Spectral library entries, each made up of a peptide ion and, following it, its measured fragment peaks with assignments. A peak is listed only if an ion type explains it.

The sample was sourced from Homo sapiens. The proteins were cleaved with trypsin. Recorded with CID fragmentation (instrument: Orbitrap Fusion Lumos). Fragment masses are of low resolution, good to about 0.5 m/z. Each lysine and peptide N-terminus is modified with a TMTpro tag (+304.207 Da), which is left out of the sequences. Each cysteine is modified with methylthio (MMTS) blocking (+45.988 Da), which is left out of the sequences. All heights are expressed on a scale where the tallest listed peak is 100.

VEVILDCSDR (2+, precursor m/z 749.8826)
-----
404.32 19 (b1)
526.17 100 (y4)
527.16 12 (y4 13C)
533.35 19 (b2)
632.37 38 (b3)
717.37 11 (a4)
737.32 9 (y6-NH3)
740.84 65 (prec-H2O++)
754.24 5 (y6)
858.60 18 (b5)
867.47 14 (y7)
966.37 17 (y8)
967.28 6 (y8 13C)
973.56 99 (b6)
974.46 9 (b6 13C)
1095.44 39 (y9)
1096.37 7 (y9 13C)
1122.50 6 (b7)
1324.62 38 (b9)
1325.57 11 (b9 13C)
-----
Probability: 99%

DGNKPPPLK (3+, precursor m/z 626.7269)
-----
428.54 46 (y5++)
451.28 15 (y1)
512.49 100 (b4++)
560.96 21 (b5++)
591.24 14 (b3)
661.47 16 (y3)
714.63 13 (b8++)
730.26 29 (y8++)
758.43 18 (y4)
855.55 35 (y5)
1023.68 15 (b4)
1024.62 10 (b4 13C)
-----
Probability: 98%

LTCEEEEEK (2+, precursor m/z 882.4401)
-----
390.26 8 (a1)
418.31 46 (b1)
451.28 45 (y1)
519.37 19 (b2)
580.30 37 (y2)
668.24 8 (b3)
709.39 23 (y3)
710.25 9 (y3 13C)
797.36 27 (b4)
820.41 9 (y4-H2O)
838.41 29 (y4)
873.47 100 (prec-H2O++)
926.43 25 (b5)
967.48 27 (y5)
1055.44 38 (b6)
1056.34 10 (b6 13C)
1096.44 15 (y6)
1184.38 40 (b7)
1185.46 8 (b7 13C)
1245.50 29 (y7)
1246.49 9 (y7 13C)
1313.50 50 (b8)
1314.46 12 (b8 13C)
1346.54 85 (y8)
1347.60 19 (y8 13C)
-----
Probability: 99%

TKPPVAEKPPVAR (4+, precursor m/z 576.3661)
-----
175.13 17 (y1)
419.77 100 (b2++)
486.58 53 (y6++)
539.36 51 (y5)
540.28 18 (y5 13C)
550.79 16 (y7++)
666.64 67 (b7++)
684.57 14 (y10++)
733.18 80 (y11++)
-----
Probability: 99%